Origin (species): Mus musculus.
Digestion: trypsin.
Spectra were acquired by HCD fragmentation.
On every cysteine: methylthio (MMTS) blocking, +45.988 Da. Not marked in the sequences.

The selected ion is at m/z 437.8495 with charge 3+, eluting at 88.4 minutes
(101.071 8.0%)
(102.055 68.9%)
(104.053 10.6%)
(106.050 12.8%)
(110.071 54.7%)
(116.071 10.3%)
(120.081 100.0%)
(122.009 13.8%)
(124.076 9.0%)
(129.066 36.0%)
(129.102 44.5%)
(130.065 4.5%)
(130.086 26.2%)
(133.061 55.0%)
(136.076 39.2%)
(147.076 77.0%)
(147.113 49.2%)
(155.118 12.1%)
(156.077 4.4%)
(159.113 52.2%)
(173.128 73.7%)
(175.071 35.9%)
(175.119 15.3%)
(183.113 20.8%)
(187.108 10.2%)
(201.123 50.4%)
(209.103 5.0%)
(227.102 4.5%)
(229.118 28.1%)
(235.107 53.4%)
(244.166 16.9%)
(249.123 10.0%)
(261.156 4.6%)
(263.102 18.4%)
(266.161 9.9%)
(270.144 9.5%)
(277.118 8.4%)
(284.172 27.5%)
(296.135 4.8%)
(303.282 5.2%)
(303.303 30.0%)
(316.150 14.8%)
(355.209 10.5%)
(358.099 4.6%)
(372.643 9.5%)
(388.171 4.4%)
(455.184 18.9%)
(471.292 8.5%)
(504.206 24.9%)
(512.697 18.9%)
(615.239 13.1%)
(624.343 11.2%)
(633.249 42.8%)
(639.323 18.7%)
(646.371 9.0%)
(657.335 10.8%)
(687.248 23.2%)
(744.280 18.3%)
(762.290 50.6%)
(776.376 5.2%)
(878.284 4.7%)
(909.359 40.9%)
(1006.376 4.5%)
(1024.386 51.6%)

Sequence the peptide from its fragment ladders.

The neutral mass of the precursor (m/z 437.8495, 3+) is 1310.527 Da.

The y-ion series, read from the C-terminus, with a start of 19.018 (water plus a proton):
y1 147.113: +128.095 = K
y2 284.172: +137.059 = H
y3 355.209: +71.037 = A
y4 504.206: +148.997 = C(+45.99)
y5 633.249: +129.043 = E
y6 762.290: +129.041 = E
y7 909.359: +147.069 = F
y8 1024.386: +115.027 = D
Remainder from the last y ion to MH+: 287.15 = a gap, perhaps M + R

Result: (287.15 Da)DFEECAHK, incomplete where a mass is shown.

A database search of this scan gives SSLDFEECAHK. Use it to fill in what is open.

287.15 = SSL (calculated 287.148)
Peptide mass: 1310.527 Da (calculated).

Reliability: secure, 99%
Annotation:
imm(F)	120.081
a(2)	147.076
int(SL-CO)	173.128
imm(E)	102.055
imm(H)	110.071
int(DF-CO)	235.107
y(8)	1024.386
y(6)	762.290
int(SL)	201.123
y(1)	147.113
y(1)-H2O	129.102
y(5)	633.249
y(7)	909.359
b(2)	175.071
int(LD)	229.118
y(2)	284.172
y(1)-NH3	130.086
y(4)	504.206
int(SL-H2O)	183.113
y(8)²⁺	512.697
y(7)²⁺	455.184
int(DF)	263.102
y(6)-H2O	744.280
int(SLD)	316.150
y(5)-H2O	615.239
y(3)	355.209
int(FE-CO)	249.123
y(2)-H2O	266.161
b(3)-H2O	270.144
y(6)-H2O²⁺	372.643
int(FE)	277.118
int(AH)	209.103
int(CAH)	358.099
y(8)-H2O	1006.376